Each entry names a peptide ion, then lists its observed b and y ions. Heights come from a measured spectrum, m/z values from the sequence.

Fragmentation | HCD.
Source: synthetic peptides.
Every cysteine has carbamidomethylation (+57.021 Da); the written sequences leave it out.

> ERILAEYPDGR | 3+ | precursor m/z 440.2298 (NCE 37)
175.119	110	y1
222.614	280	y4++
232.140	999	y2
286.151	130	b2
347.167	320	y3
399.235	80	b3
444.220	689	y4
512.319	180	b4
583.356	350	b5
607.283	100	y5
712.399	669	b6
736.326	30	y6
875.462	30	b7

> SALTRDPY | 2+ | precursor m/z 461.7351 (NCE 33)
159.076	310	b2
182.081	160	y1
272.160	30	b3
279.134	200	y2
382.701	40	y6++
394.161	50	y3
529.309	30	b5
550.262	170	y4
644.336	180	b6
651.310	999	y5
741.389	20	b7
764.394	929	y6
835.431	90	y7

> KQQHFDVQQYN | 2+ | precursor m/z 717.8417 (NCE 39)
133.061	913	y1
257.161	121	b2
296.124	448	y2
335.177	34	b5++
385.219	155	b3
392.690	999	b6++
442.225	362	b7++
506.254	327	b8++
522.278	465	b4
570.283	52	b9++
669.347	224	b5
784.374	431	b6
883.442	379	b7
1011.501	224	b8
1139.559	52	b9

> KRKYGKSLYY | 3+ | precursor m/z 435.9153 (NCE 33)
182.081	999	y1
285.203	60	b2
317.195	20	b5++
345.145	110	y2
381.243	200	b6++
413.298	40	b3
424.759	150	b7++
481.301	529	b8++
562.832	400	b9++
576.362	30	b4
633.383	60	b5
761.478	120	b6
848.510	30	b7
961.594	20	b8

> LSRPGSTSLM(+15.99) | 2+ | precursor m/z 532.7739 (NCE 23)
166.053	929	y1
201.123	40	b2
279.137	220	y2
357.224	250	b3
366.169	70	y3
393.709	30	b8++
432.716	20	y8++
450.251	90	b9++
467.217	40	y4
476.232	20	y9++
511.299	10	b5
598.331	50	b6
699.378	130	b7
708.323	250	y7
786.410	290	b8
864.424	60	y8
899.495	999	b9
951.456	40	y9